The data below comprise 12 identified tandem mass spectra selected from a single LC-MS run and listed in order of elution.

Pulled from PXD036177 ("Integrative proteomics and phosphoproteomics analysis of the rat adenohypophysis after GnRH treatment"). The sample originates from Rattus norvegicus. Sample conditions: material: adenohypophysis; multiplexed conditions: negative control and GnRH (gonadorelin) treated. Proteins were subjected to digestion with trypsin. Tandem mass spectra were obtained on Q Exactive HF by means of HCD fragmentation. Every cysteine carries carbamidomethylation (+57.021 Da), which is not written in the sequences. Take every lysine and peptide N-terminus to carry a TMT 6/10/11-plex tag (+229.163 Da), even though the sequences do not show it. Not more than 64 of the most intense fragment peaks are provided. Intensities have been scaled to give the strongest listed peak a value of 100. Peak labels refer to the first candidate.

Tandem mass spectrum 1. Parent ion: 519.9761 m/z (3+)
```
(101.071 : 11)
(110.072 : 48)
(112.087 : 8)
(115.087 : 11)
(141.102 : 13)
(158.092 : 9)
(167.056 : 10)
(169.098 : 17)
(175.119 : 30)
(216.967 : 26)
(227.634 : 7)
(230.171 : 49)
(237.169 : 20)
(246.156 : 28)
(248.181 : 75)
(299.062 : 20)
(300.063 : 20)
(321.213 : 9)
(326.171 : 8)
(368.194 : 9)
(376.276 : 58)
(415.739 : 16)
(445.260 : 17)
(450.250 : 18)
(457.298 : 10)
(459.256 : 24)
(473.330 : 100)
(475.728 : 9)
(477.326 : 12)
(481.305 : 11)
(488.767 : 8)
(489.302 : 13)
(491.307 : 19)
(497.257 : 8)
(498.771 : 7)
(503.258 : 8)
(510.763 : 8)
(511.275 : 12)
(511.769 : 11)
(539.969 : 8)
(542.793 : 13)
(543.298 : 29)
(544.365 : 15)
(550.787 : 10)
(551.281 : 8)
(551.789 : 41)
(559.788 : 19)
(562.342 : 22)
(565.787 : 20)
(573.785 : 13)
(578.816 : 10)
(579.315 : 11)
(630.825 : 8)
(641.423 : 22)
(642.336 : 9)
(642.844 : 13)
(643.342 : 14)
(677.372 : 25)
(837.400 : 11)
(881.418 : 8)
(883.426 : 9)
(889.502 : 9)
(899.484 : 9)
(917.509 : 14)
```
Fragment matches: 376.276: y1 | 473.330: y2 | 237.169: y2++ | 544.365: y3 | 641.423: y4 | 321.213: y4++ | 415.739: b7++ | 917.509: b8 | 459.256: b8++ | 543.298: b10++ | 899.484: b8-H2O | 450.250: b8-H2O++ | 498.771: b9-H2O++ | 889.502: a8 | 112.087: imm R-NH3 | 230.171: cleaved tag
Proposed peptide: RGASAASSPAPK - 90%
Backbone bonds with an ion: 5 of 11
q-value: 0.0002
Source protein: H1.10 linker histone (H1f10, D3ZIX4)
Species: Rattus norvegicus
Observed mass: 1556.906 Da

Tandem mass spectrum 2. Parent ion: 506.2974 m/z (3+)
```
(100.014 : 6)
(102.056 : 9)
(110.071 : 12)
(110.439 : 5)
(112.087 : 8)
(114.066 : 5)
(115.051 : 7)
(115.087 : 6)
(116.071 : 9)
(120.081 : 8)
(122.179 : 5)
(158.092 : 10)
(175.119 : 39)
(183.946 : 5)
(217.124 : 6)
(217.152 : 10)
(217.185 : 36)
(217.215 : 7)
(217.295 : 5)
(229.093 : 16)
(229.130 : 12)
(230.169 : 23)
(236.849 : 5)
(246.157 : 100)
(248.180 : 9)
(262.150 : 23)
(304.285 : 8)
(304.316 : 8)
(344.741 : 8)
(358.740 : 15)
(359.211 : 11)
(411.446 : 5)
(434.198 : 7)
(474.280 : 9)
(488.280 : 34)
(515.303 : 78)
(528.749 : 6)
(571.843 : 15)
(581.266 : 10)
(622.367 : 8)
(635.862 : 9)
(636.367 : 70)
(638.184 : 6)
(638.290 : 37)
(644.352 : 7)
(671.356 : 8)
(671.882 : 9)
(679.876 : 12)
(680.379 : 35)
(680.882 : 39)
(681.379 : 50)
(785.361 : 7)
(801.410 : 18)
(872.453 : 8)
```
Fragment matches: 175.119: y1 | 246.157: y2 | 488.280: y4 | 801.410: y7 | 359.211: b1 | 358.740: b2++ | 515.303: b5++ | 571.843: b6++ | 636.367: b7++ | 671.882: b8++ | 158.092: y1-NH3 | 229.130: y2-NH3 | 102.056: imm E | 112.087: imm R-NH3 | 230.169: cleaved tag
Proposed peptide: EKPTDLEAR - 98%
Backbone bonds with an ion: 6 of 8
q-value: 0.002
Source protein: Neurofibromin (Nf1, P97526)
Species: Rattus norvegicus
Observed mass: 1515.870 Da

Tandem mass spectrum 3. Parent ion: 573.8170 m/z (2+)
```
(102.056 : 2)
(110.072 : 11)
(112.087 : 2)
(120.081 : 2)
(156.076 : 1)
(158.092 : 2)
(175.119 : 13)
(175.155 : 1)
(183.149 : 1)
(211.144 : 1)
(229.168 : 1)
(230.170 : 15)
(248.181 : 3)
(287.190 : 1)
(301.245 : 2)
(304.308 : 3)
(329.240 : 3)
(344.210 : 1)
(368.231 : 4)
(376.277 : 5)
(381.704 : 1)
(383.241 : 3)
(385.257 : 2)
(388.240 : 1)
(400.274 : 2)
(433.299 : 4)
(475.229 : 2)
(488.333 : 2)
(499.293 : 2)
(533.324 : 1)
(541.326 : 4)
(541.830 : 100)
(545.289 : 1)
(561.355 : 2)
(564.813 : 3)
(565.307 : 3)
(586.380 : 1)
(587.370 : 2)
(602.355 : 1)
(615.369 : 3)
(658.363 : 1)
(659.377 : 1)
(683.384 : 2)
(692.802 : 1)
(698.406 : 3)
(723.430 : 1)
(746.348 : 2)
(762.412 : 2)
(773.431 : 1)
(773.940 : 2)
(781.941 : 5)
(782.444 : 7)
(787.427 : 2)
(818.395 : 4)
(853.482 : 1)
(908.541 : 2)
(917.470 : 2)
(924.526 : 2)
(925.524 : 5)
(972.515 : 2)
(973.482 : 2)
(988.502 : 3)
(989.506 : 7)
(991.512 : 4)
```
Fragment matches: 175.119: y1 | 658.363: y6 | 818.395: y7 | 329.240: b1 | 602.355: b3 | 659.377: b4 | 787.427: b5 | 972.515: b7 | 158.092: y1-NH3 | 301.245: a1 | 564.813: prec-H2O++ | 565.307: prec-NH3++ | 112.087: imm R-NH3 | 230.170: cleaved tag
Proposed peptide: VCLGQANR - 90%
Backbone bonds with an ion: 6 of 7
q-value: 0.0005
Source protein: Endothelin-converting enzyme-like 1 (Ecel1, Q9JHL3)
Species: Rattus norvegicus
Observed mass: 1145.619 Da

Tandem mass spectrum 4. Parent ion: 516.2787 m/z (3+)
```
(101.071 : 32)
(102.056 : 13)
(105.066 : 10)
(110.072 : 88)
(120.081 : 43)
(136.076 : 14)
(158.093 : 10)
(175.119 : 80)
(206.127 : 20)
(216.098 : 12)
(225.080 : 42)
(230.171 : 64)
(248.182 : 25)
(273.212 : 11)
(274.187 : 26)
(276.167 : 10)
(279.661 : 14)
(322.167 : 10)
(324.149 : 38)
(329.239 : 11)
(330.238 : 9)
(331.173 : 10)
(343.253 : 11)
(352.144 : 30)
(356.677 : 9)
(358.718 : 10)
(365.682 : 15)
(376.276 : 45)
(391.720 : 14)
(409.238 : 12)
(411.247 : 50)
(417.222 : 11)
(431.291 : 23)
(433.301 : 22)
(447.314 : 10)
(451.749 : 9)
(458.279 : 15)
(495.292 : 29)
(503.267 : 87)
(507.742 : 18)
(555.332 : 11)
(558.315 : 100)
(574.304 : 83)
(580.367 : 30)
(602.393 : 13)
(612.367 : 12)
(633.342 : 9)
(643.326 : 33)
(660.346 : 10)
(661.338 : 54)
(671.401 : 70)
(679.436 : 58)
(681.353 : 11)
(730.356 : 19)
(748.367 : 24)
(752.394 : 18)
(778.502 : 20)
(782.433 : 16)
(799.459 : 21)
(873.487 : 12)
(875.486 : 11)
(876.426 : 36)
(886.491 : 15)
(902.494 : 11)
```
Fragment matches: 175.119: y1 | 274.187: y2 | 411.247: y3 | 206.127: y3++ | 558.315: y4 | 279.661: y4++ | 671.401: y5 | 799.459: y6 | 886.491: y7 | 503.267: b3 | 574.304: b4 | 661.338: b5 | 748.367: b6 | 876.426: b7 | 158.093: y1-NH3 | 782.433: y6-NH3 | 391.720: y6-NH3++ | 643.326: b5-H2O | 730.356: b6-H2O | 273.212: a1 | 633.342: a5 | 216.098: internal-SQ | 101.071: imm Q | 110.072: imm H | 120.081: imm F | 230.171: cleaved tag
Proposed peptide: ASDASSQLFHVR - 99%
Backbone bonds with an ion: 9 of 11
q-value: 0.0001
Source protein: 1-phosphatidylinositol 4,5-bisphosphate phosphodiesterase gamma-1 (Plcg1, P10686)
Species: Rattus norvegicus
Observed mass: 1545.814 Da

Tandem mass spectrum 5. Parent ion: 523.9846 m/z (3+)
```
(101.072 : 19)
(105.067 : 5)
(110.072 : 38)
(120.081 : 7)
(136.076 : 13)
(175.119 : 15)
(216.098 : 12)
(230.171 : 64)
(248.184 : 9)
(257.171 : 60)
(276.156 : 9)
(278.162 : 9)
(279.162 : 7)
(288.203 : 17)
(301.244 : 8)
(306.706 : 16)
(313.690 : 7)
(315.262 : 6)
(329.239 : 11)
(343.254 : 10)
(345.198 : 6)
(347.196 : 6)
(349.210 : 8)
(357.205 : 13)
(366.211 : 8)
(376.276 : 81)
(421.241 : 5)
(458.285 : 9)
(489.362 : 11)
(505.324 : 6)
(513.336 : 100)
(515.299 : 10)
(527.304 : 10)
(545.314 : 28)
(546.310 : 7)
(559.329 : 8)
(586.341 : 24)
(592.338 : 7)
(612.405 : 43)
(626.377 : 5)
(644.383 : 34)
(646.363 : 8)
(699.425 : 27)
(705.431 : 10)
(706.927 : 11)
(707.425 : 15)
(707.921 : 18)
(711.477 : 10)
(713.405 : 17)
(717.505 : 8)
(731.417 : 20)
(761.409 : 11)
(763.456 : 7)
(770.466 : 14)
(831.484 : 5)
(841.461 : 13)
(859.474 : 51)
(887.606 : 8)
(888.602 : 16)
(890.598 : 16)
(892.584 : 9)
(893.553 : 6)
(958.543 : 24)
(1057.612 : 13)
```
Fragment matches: 376.276: y1 | 513.336: y2 | 257.171: y2++ | 612.405: y3 | 306.706: y3++ | 711.477: y4 | 345.198: b1 | 458.285: b2 | 545.314: b3 | 644.383: b4 | 731.417: b5 | 859.474: b6 | 958.543: b7 | 1057.612: b8 | 527.304: b3-H2O | 626.377: b4-H2O | 713.405: b5-H2O | 841.461: b6-H2O | 831.484: a6 | 216.098: internal-SQ | 101.072: imm Q | 110.072: imm H | 230.171: cleaved tag
Proposed peptide: DLSVSQVVHK - 99%
Backbone bonds with an ion: 9 of 9
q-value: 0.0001
Observed mass: 1568.932 Da

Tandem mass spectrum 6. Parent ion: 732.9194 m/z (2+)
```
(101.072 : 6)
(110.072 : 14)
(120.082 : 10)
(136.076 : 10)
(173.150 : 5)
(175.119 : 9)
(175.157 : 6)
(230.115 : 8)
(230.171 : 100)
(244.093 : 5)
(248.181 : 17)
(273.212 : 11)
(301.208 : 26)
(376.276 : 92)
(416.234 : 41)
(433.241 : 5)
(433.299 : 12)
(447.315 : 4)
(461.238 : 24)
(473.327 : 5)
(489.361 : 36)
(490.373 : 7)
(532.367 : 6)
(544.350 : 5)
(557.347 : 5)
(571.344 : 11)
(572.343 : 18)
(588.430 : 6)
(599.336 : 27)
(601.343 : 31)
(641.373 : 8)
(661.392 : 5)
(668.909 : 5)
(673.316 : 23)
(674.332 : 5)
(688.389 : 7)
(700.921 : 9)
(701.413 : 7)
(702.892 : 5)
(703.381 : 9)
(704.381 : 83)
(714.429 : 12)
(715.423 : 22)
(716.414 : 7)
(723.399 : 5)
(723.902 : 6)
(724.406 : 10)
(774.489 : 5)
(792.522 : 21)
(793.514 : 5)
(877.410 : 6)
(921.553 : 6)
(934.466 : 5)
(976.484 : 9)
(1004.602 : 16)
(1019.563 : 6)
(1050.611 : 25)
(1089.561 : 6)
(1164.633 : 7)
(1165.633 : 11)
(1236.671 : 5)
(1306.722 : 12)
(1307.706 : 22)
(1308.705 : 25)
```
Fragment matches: 376.276: y1 | 489.361: y2 | 588.430: y3 | 792.522: y5 | 1004.602: y7 | 1164.633: y8 | 301.208: b1 | 461.238: b2 | 673.316: b4 | 877.410: b6 | 976.484: b7 | 1089.561: b8 | 273.212: a1 | 433.241: a2 | 724.406: prec-NH3++ | 120.082: imm F | 230.171: cleaved tag
Proposed peptide: ACPDGFVLK - 99%
Backbone bonds with an ion: 6 of 8
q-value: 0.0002
Source protein: Neuronal vesicle trafficking-associated protein 1 (Nsg1, P02683)
Species: Rattus norvegicus
Observed mass: 1463.824 Da

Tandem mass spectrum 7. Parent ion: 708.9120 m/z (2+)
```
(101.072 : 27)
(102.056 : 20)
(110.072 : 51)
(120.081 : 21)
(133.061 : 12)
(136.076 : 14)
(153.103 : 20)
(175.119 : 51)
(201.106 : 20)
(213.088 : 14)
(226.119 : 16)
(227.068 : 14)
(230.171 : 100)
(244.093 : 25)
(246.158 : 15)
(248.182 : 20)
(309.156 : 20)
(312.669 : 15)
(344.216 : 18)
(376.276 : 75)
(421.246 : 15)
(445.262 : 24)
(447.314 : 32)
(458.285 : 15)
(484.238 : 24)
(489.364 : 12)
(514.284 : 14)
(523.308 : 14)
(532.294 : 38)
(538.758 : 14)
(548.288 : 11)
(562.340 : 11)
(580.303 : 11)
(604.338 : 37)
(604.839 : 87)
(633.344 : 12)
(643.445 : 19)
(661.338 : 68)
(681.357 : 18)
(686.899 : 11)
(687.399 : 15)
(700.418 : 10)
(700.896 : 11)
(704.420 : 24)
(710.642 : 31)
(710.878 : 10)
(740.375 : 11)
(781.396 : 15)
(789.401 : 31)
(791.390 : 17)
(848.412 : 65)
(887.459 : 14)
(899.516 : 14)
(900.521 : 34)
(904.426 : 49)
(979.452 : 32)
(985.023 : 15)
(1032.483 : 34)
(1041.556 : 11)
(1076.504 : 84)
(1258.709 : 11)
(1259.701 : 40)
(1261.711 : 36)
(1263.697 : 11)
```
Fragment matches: 376.276: y1 | 489.364: y2 | 781.396: b5 | 1041.556: b7 | 523.308: a3 | 102.056: imm E | 120.081: imm F | 136.076: imm Y | 230.171: cleaved tag
Proposed peptide: GTYTEFLK - 90%
Backbone bonds with an ion: 3 of 7
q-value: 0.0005
Source protein: ATP-binding cassette subfamily C member 4 (Abcc4, F1M3J4)
Species: Rattus norvegicus
Observed mass: 1415.809 Da

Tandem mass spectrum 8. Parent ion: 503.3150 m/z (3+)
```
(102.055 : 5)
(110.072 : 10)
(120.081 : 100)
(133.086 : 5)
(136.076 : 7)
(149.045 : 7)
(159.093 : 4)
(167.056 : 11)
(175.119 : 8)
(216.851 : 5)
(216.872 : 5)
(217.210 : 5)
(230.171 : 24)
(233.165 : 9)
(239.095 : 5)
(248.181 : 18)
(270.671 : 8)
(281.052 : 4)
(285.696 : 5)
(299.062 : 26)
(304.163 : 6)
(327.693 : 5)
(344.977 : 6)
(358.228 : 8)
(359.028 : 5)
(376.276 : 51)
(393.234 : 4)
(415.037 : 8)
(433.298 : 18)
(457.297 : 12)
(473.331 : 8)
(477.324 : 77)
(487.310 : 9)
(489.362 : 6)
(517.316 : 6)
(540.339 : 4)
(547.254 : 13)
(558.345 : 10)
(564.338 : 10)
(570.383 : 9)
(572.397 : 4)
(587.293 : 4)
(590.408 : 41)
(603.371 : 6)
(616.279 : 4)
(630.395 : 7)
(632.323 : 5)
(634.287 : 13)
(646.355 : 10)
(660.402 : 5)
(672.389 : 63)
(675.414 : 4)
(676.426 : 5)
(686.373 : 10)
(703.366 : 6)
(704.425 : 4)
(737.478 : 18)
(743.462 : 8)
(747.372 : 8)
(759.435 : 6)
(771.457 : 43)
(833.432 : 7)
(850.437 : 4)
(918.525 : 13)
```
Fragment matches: 376.276: y1 | 477.324: y2 | 590.408: y3 | 737.478: y4 | 358.228: b1 | 457.297: b2 | 558.345: b3 | 672.389: b4 | 771.457: b5 | 918.525: b6 | 572.397: y3-H2O | 517.316: y7-H2O++ | 540.339: b3-H2O | 743.462: a5 | 120.081: imm F | 230.171: cleaved tag
Proposed peptide: QVTNVFITK - 99%
Backbone bonds with an ion: 8 of 8
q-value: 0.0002
Source protein: Ectonucleotide pyrophosphatase/phosphodiesterase family member 5 (Enpp5, P84039)
Species: Rattus norvegicus
Observed mass: 1506.923 Da
Likely co-fragmented peptide: DSDSILETLQR, 3+, precursor 502.61. Ions: 175.119: y1 | 547.254: b3 | 634.287: b4 | 646.355: y5 | 747.372: b5 | 759.435: y6

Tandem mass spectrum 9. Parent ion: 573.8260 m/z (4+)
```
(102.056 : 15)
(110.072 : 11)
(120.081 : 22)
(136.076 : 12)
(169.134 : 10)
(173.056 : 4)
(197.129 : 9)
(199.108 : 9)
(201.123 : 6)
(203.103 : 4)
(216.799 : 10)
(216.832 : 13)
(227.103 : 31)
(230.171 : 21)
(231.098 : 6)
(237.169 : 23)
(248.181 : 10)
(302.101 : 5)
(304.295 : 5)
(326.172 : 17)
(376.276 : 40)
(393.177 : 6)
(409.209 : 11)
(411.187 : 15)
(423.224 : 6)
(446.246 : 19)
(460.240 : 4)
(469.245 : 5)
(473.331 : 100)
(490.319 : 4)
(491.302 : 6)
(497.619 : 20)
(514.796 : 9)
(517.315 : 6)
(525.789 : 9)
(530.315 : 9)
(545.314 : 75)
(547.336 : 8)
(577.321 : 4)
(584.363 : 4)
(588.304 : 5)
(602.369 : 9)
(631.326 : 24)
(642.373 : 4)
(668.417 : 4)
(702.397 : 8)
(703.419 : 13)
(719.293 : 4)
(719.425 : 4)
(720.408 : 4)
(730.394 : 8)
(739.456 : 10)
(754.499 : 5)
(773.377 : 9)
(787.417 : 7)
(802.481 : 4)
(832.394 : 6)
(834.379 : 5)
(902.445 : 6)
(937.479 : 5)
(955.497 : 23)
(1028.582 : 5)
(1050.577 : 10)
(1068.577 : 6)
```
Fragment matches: 376.276: y1 | 473.331: y2 | 237.169: y2++ | 602.369: y3 | 703.419: y4 | 802.481: y5 | 1028.582: y7 | 514.796: y7++ | 446.246: b2 | 545.314: b3 | 642.373: b4 | 955.497: b7 | 1068.577: b8 | 584.363: y3-H2O | 937.479: b7-H2O | 1050.577: b8-H2O | 517.315: a3 | 169.134: internal-VP-CO | 197.129: internal-VP | 199.108: internal-PT | 201.123: internal-VT | 203.103: internal-TE-CO | 227.103: internal-PE | 231.098: internal-TE | 326.172: internal-EVP | 411.187: internal-PPTD | 423.224: internal-EVPP | 102.056: imm E | 230.171: cleaved tag
Proposed peptide: SEVPPTDIPVPEVTEPK - 99%
Backbone bonds with an ion: 11 of 16
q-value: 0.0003
Source protein: Glucosidase 2 subunit beta (Prkcsh, F7EM53)
Species: Rattus norvegicus
Observed mass: 2291.275 Da

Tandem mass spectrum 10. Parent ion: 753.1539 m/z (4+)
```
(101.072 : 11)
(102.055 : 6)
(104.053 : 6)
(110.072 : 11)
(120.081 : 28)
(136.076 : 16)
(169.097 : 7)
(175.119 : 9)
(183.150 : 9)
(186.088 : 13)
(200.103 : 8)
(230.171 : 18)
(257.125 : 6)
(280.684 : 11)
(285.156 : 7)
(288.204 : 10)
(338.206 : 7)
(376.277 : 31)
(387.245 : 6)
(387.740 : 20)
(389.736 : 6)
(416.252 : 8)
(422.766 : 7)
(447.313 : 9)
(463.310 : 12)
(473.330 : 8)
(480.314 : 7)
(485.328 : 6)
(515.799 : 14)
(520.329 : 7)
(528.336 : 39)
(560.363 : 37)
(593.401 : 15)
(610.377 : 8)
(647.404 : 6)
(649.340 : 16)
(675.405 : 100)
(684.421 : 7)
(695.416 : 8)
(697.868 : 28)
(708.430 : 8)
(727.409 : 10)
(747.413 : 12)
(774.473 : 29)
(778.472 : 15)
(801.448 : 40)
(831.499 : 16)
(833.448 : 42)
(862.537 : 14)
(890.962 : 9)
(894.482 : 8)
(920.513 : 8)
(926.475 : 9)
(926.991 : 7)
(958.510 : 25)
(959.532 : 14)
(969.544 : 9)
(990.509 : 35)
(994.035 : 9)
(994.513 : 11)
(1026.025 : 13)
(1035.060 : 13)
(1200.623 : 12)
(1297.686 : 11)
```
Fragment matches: 175.119: y1 | 288.204: y2 | 727.409: y10++ | 833.448: y12++ | 890.962: y13++ | 926.475: y14++ | 990.509: y16++ | 1026.025: y17++ | 528.336: b4 | 675.405: b5 | 774.473: b6 | 831.499: b7 | 801.448: y12-CH4SO++ | 894.482: y14-CH4SO++ | 958.510: y16-CH4SO++ | 994.035: y17-CH4SO++ | 200.103: internal-AGA | 257.125: internal-GQA | 285.156: internal-VGQ | 101.072: imm Q | 102.055: imm E | 104.053: imm M | 120.081: imm F | 230.171: cleaved tag
Proposed peptide: GAGLFVGQAGAADPDKFQGM(+15.99)ISELR - 99%
Backbone bonds with an ion: 12 of 24
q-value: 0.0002
Source protein: Collagen alpha-1(XVIII) chain (Col18a1, A0A8I6GLR1)
Species: Rattus norvegicus
Observed mass: 3008.586 Da
Likely co-fragmented peptide: LHLPTAPPPLNEGESLVSR, 3+, precursor 752.76. Ions: 480.314: b2 | 593.401: b3 | 862.537: b6 | 1200.623: y11 | 1297.686: y12

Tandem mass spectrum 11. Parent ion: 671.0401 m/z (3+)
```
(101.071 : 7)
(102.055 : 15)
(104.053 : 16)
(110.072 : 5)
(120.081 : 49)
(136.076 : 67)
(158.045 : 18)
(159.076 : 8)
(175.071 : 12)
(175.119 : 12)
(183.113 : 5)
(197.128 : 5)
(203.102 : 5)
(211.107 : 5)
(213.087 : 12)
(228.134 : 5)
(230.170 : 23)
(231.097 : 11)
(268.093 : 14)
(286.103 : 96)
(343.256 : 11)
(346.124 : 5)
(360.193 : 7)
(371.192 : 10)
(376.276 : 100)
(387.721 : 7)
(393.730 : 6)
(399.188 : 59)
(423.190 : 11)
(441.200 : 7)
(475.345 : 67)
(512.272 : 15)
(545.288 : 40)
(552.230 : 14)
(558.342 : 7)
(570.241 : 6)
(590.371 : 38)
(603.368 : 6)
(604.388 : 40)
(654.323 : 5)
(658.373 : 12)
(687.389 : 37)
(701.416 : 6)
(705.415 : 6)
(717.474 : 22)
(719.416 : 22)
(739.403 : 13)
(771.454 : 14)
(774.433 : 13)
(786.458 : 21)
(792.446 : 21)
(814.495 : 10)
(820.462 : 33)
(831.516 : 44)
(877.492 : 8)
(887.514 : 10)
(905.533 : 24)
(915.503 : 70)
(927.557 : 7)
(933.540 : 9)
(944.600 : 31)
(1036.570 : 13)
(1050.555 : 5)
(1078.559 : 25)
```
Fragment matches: 376.276: y1 | 475.345: y2 | 590.371: y3 | 719.416: y4 | 820.462: y5 | 933.540: y6 | 343.256: b1 | 558.342: b3 | 687.389: b4 | 786.458: b5 | 915.503: b6 | 1078.559: b7 | 346.124: internal-TED | 101.071: imm Q | 102.055: imm E | 136.076: imm Y | 230.170: cleaved tag
Proposed peptide: LSQEVEYLTEDVK - 99%
Backbone bonds with an ion: 11 of 12
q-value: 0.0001
Source protein: Nucleoprotein TPR (Tpr, F1MA98)
Species: Rattus norvegicus
Observed mass: 2010.098 Da

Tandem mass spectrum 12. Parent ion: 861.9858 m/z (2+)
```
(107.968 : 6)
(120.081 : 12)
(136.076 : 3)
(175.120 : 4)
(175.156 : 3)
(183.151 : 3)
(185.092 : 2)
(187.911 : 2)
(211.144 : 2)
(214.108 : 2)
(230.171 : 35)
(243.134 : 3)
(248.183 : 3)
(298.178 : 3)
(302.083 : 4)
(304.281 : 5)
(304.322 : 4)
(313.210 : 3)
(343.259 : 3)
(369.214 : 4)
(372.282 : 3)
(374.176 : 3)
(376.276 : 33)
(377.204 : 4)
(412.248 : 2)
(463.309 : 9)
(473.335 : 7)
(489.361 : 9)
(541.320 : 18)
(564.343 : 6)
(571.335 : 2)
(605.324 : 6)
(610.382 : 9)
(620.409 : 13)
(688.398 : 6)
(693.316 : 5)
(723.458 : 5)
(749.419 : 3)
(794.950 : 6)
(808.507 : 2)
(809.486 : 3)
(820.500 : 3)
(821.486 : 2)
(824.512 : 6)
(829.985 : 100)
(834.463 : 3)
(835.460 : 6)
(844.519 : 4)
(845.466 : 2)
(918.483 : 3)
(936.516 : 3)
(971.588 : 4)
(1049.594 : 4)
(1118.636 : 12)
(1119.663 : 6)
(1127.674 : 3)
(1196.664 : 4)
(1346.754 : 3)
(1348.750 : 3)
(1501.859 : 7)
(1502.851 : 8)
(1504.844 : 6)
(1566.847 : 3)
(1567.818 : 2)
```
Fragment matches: 376.276: y1 | 463.309: y2 | 610.382: y3 | 723.458: y4 | 824.512: y5 | 971.588: y6 | 1118.636: y7 | 1346.754: y9 | 377.204: b1 | 605.324: b3 | 541.320: b3-CH4SO | 835.460: b5-CH4SO | 1049.594: b7-CH4SO | 1196.664: b8-CH4SO | 829.985: prec-CH4SO++ | 120.081: imm F | 230.171: cleaved tag
Proposed peptide: M(+15.99)LDFFTIFSK - 99%
Backbone bonds with an ion: 8 of 9
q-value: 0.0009
Source protein: Signal recognition particle receptor subunit alpha (Srpra, Q3KRC3)
Species: Rattus norvegicus
Observed mass: 1721.957 Da